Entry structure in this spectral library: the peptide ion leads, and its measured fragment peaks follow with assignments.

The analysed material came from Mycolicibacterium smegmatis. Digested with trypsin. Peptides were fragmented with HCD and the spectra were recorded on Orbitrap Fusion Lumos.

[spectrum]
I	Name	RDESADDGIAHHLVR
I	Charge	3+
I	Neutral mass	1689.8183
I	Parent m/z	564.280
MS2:
138.2829	186
163.5832	184
175.1180	521 <y(1)+>
178.2237	460
184.4124	200
185.1640	269
208.7133	185
213.9229	227
262.6678	433 <y(4)++>
272.3243	198
274.1863	259 <y(2)+>
331.1964	590 <y(5)++>
387.2704	515 <y(3)+>
446.2697	246
451.7680	684 <y(8)++>
524.3266	861 <y(4)+>
558.6057	337 <precursor-NH3+++>
576.9851	263
608.6520	324
623.4396	244
635.9855	456
661.3865	663 <y(5)+>
666.1531	245
674.2667	306 <b(6)+>
732.4208	708 <y(6)+>
739.8683	278
758.0260	265
789.2960	547 <b(7)+>
846.3173	999 <b(8)+>
Certainty: confident, 99%

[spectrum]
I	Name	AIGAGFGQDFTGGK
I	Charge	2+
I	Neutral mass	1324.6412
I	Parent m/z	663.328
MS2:
120.0803	193 <imm. F>
129.1019	230 <y(1)-H2O+>
144.7001	151
157.1328	999 <a(2)+>
178.2233	405
185.1275	393 <b(2)+>
232.7149	132
242.1485	710 <b(3)+>
252.8555	138
261.1541	217 <y(3)+>
270.1428	177
305.1593	216
341.2258	168
361.9354	145
362.2033	270 <y(4)+>
500.9525	159
550.1386	167
624.2941	285 <y(6)+>
625.6542	165
752.3524	238 <y(7)+>
789.1937	178
809.3752	914 <y(8)+>
843.7982	177
878.4063	170
956.4437	409 <y(9)+>
957.4331	165
994.7964	192
1013.4641	691 <y(10)+>
1141.5192	751 <y(12)+>
1236.2361	203
1248.9790	165
Certainty: confident, 99%

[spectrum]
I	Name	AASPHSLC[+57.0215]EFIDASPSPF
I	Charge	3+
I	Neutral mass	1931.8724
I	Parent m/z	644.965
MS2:
157.0964	54 <int SP-CO>
159.0752	18 <int AS>
167.0808	23 <int SP-H2O>
178.2115	93
185.0912	102 <int SP>
185.1521	23
229.1174	29 <int ID>
233.1638	24
263.1378	999 <y(2)+>
272.1222	40 <int SPS>
274.1020	33 <int DAS>
304.5139	16
350.1676	29 <y(3)+>
360.1542	20
376.1859	24 <int FID>
429.2116	42 <y(4)-H2O+>
447.2221	86 <y(4)+>
458.1858	29
477.2090	50 <b(9)++>
515.2249	29
534.2518	37 <y(5)+>
536.7455	80
550.7444	73 <b(10)++>
593.7602	29
607.2850	18 <b(11)++>
641.7953	17
664.3420	27 <b(7)+>
664.7964	44 <b(12)++>
700.3181	21 <b(13)++>
702.3090	18 <y(7)-H2O+>
708.3178	19
721.3200	21
724.3079	33 <int PHSLC[+57.0215]E>
734.8267	20 <b(14)-H2O++>
811.3347	20
824.3672	42 <b(8)+>
828.3650	17
882.3746	15
953.4106	170 <b(9)+>
958.4033	20
1029.4346	15
1072.4791	26 <a(10)+>
1082.4678	17 <b(10)-H2O+>
1083.4702	28
1100.4792	187 <b(10)+>
1187.1919	17
1213.5607	37 <b(11)+>
1328.5946	25 <b(12)+>
1399.6083	26
1486.6556	19 <b(14)+>
1594.8269	17
Certainty: confident, 99%

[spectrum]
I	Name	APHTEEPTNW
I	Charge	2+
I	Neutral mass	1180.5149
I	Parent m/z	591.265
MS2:
110.0710	138 <imm. H>
129.1018	349
136.0753	182
159.0910	999 <imm. W>
178.2111	145
188.0698	880
205.0963	522 <y(1)+>
235.1179	75 <int PH>
239.1126	138 <int HT>
262.1387	159
284.1022	99
285.0859	137
302.1125	188 <y(2)-NH3+>
306.1552	105 <b(3)+>
313.1493	97 <int PTN>
319.1393	346 <y(2)+>
368.1569	72 <int HTE>
377.1642	66
449.6906	106
480.2123	77 <b(9)-H2O++>
489.7012	231
497.1971	185 <int HTEE>
498.7043	217 <y(8)-NH3++>
517.2394	143 <y(4)+>
536.2431	55 <b(5)+>
568.7507	61
582.7517	187 <precursor-NH3++>
594.2520	86 <int PHTEE>
607.2175	139
637.2938	64 <a(6)+>
647.2751	195 <b(6)-H2O+>
665.2861	601 <b(6)+>
677.2825	97
790.2181	51
791.3251	69
809.3401	76
810.3195	98
845.3741	148 <b(8)-H2O+>
863.3865	150 <b(8)+>
959.4237	60 <b(9)-H2O+>
959.9544	54
960.4039	86 <b(9)-NH3+>
977.4275	214 <b(9)+>
1059.4432	51
Certainty: confident, 99%

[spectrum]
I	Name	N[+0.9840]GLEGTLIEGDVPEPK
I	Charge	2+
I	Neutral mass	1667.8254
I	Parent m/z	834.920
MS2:
138.0880	64
144.9953	62
151.0188	62
171.1112	79 <int GL>
178.2239	170
196.5722	76
215.1367	81 <int TL>
217.2889	69
226.1537	112 <y(2)-H2O+>
244.1641	752 <y(2)+>
258.1436	132 <a(3)+>
286.1381	321 <b(3)+>
329.8116	76
355.1961	98 <y(3)-H2O+>
374.4365	90
383.1901	121
415.1799	149 <b(4)+>
422.0267	79
422.1990	77
470.2581	999 <y(4)+>
496.2701	83
498.2167	92
537.2270	95
555.2388	252 <b(6)-H2O+>
569.3270	486 <y(5)+>
640.3257	110
650.3149	140
668.3205	433 <b(7)-H2O+>
686.3326	118 <b(7)+>
741.3719	494 <y(7)+>
870.4135	844 <y(8)+>
983.4994	807 <y(9)+>
1096.5803	330 <y(10)+>
1119.8361	83
1197.6370	205 <y(11)+>
1254.6465	377 <y(12)+>
1383.7136	96
Certainty: confident, 98%